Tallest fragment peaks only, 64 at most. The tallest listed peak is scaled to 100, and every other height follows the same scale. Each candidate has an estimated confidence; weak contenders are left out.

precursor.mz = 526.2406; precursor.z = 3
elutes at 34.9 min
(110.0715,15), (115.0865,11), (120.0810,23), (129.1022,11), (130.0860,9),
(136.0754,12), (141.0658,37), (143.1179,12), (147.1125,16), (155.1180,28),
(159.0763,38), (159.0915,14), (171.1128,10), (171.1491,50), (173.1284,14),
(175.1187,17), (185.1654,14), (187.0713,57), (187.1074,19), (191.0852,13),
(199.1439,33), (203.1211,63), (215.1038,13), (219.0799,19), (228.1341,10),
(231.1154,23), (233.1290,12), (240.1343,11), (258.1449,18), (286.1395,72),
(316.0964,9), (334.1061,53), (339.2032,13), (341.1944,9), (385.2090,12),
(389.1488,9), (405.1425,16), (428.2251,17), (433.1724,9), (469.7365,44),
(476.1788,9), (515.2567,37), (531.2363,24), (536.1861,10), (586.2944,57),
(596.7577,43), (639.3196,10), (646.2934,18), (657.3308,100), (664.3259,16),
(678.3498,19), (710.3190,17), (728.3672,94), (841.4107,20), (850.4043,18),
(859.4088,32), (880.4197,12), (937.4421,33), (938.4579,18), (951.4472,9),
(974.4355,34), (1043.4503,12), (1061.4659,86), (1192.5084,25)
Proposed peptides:
* ADVVMSDMAAASSGHK: 0.99
Theoretical neutral mass: 1575.7021 Da
Precursor mass error: -1.4 ppm
Explained intensity: 72%
From protein: Ribosomal RNA large subunit methyltransferase E (rlmE, A1B962)
Stretches of unproven order: A1-D2, G14-H15
Fragment matches: {"110.07": "imm(H)", "129.10": "y(1)-H2O", "130.09": "y(1)-NH3", "147.11": "y(1)", "159.08": "a(2)", "171.15": "internal-VV-CO", "187.07": "b(2)", "187.11": "internal-DV-CO", "191.09": "internal-MS-CO", "199.14": "internal-VV", "203.12": "internal-VM-CO", "215.10": "internal-DV", "219.08": "internal-MS", "231.12": "internal-VM", "258.14": "a(3)", "286.14": "b(3)", "316.10": "internal-MSD-H2O", "334.11": "internal-MSD", "341.19": "y(3)", "385.21": "b(4)", "389.15": "internal-DMAA", "405.14": "internal-SDMA", "428.23": "y(4)", "433.17": "internal-VMSD", "515.26": "y(5)", "531.24": "y(11)²⁺", "586.29": "y(6)", "596.76": "y(12)²⁺", "639.32": "y(7)-H2O", "646.29": "y(13)²⁺", "657.33": "y(7)", "728.37": "y(8)", "859.41": "y(9)", "974.44": "y(10)", "1043.45": "y(11)-H2O", "1061.47": "y(11)", "1192.51": "y(12)"}

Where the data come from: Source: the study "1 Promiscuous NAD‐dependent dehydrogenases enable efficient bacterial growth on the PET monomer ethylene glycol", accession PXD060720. Sample origin: Paracoccus denitrificans SD1. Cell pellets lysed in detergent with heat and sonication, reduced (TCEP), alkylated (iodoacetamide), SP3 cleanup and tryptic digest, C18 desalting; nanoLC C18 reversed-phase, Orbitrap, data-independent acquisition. Sample details: material: cells. The protein sample was treated with trypsin for digestion. MS2 spectra: HCD, acquired on Orbitrap Exploris 480.